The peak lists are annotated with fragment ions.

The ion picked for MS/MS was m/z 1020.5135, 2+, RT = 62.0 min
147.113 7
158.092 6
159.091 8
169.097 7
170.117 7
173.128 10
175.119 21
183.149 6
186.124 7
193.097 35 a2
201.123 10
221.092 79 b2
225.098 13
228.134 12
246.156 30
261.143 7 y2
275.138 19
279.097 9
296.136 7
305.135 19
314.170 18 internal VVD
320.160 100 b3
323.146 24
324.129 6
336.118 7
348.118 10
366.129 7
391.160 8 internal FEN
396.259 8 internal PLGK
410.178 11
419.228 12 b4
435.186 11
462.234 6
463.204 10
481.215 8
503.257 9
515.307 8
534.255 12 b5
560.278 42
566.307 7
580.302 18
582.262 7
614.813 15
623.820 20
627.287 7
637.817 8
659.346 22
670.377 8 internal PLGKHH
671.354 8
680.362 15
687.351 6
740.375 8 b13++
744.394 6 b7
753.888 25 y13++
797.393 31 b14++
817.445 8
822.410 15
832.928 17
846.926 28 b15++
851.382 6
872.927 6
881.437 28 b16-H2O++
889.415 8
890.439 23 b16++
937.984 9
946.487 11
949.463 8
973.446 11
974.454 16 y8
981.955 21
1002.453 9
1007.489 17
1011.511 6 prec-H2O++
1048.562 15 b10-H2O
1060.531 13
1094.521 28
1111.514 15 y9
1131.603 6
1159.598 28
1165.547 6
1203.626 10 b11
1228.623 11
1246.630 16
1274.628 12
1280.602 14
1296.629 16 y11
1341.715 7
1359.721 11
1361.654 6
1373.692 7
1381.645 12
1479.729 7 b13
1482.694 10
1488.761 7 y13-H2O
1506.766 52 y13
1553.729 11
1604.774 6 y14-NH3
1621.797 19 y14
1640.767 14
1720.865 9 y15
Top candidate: GYVVDPLGKHHFENVSVE[+14.0157] (confidence 0.90)
PTMs: methylation on E18
Elemental formula: C93H138N24O28
Mass error: +0.6 ppm
Explained intensity: 42%
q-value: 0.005
Observed mass: 2039.012 Da

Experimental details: Enzymatic digestion was performed using trypsin. Spectra from Q Exactive HF, fragmentation method HCD.